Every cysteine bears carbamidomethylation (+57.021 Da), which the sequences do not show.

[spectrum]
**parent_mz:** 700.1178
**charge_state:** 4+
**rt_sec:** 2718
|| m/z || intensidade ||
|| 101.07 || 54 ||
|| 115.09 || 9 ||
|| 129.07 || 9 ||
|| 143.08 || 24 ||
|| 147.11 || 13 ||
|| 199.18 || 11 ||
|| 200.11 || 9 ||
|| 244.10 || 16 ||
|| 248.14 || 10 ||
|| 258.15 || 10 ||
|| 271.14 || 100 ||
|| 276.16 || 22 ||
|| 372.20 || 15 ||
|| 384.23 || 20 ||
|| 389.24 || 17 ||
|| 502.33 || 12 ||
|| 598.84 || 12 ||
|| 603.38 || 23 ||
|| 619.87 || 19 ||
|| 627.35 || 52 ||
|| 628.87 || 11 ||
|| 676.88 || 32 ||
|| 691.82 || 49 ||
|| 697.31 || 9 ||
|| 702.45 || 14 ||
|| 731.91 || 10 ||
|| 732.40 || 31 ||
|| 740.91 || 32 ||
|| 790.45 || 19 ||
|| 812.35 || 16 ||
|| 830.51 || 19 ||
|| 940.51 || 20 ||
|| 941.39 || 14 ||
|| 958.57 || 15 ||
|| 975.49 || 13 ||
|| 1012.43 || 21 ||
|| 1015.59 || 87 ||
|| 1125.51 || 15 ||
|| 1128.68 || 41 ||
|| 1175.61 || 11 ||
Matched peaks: 147.11 -> y1 +K | 598.84 -> y10 2+ | 627.35 -> y11 2+ +G | 676.88 -> y12 2+ +V | 740.91 -> y13 2+ +Q | 790.45 -> y14 2+ +V | 940.51 -> y17 2+ +GNE | 731.91 -> y13-H2O 2+ | 732.40 -> y13-NH3 2+ | 244.10 -> b3-H2O | 101.07 -> imm(Q)
Possible identities:
1. SSSIEESVVGNEVQVGPYAHLRPQSK (90%)
Formula: C120H193N35O42
Precursor mass error: +13.5 ppm
Explained intensity: 31%
Cleavages seen: 7 of 25
From protein: Bifunctional protein GlmU (glmU, A0A1D2LGS4)
Protein positions: 312-337
Taxon: Brochothrix thermosphacta
Observed mass: 2796.442 Da
Likely interfering peptide: AAQLGQQVTLIEK/2 at m/z 699.91, with 143.08 -> b2 | 271.14 -> b3 | 384.23 -> b4 | 389.24 -> y3 | 502.33 -> y4 | 603.38 -> y5 | 702.45 -> y6 | 830.51 -> y7 | 958.57 -> y8 | 1015.59 -> y9 | 1128.68 -> y10

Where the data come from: Conditions of this sample: material: bacterial cells; medium: meat simulation medium; time: exponential growth phase. The digest was prepared with trypsin. Setup: Q Exactive HF-X, HCD.